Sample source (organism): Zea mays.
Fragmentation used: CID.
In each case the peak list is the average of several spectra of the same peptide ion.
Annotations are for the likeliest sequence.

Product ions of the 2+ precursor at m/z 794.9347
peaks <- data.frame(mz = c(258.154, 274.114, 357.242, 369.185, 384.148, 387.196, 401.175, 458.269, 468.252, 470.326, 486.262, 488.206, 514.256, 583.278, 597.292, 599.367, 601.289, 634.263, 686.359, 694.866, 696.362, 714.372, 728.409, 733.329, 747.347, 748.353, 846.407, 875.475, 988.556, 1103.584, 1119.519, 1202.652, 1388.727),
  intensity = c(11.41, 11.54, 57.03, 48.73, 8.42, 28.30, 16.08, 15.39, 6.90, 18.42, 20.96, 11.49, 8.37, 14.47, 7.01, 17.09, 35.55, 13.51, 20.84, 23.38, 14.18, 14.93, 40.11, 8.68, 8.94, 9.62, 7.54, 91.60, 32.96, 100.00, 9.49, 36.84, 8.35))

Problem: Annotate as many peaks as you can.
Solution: y_3 at 357.242, y_4 at 470.326, y_5 at 599.367, y_6 at 728.409, y_7 at 875.475, y_8 at 988.556, y_9 at 1103.584, y_10 at 1202.652, y_11 at 1388.727, y_11²⁺ at 694.866, b_3 at 387.196, b_4 at 486.262, b_5 at 601.289, b_6 at 714.372, b_9 at 1119.519, y_11-NH3²⁺ at 686.359, b_3-H2O at 369.185, b_4-H2O at 468.252, b_5-H2O at 583.278, b_6-H2O at 696.362, a_4 at 458.269, int. SW at 274.114, int. WVD at 401.175, int. SWVD at 488.206, int. WVDI at 514.256

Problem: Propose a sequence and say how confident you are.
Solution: LSWVDIFEEIPIK 0.99

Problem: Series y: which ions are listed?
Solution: y3, y4, y5, y6, y7, y8, y9, y10 and y11.